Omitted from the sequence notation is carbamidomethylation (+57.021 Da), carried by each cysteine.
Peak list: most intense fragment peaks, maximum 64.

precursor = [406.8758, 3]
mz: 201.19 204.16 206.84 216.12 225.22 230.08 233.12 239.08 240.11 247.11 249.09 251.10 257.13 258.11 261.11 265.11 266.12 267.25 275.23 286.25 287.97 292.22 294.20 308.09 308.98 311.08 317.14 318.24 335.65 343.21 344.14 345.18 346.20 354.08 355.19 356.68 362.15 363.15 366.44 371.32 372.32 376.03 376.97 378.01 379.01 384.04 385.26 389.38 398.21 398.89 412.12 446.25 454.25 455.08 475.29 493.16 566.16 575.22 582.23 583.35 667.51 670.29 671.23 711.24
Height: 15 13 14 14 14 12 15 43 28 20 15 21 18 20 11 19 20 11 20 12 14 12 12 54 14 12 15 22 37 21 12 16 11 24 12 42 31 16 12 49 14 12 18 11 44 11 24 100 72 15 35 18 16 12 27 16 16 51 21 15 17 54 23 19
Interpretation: SKEYEAVHQK (confidence 90%)
Chemical formula: C53H83N15O18
Calculated monoisotopic mass: 1217.6041 Da
Bonds covered: 6 of 9
Taxon: Bacillus subtilis
Neutral mass: 1217.606 Da
Residues the ladder does not order: S1-K2, A6-V7, Q9-K10
Ion assignments: 275.23 y2; 412.12 y3; 582.23 y5; 711.24 y6; 356.68 y6²⁺; 216.12 b2; 345.18 b3; 317.14 a3

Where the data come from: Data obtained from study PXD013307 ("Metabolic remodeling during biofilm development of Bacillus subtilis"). Organism: Bacillus subtilis subsp. subtilis NCIB 3610 = ATCC 6051 = DSM 10. Sample conditions: strain: NCIB 3610; material: pellicle biofilm cells; time: 28 h. The sample was digested using trypsin. Fragmentation technique: HCD. The fragment scans are low resolution (about ±0.5 m/z).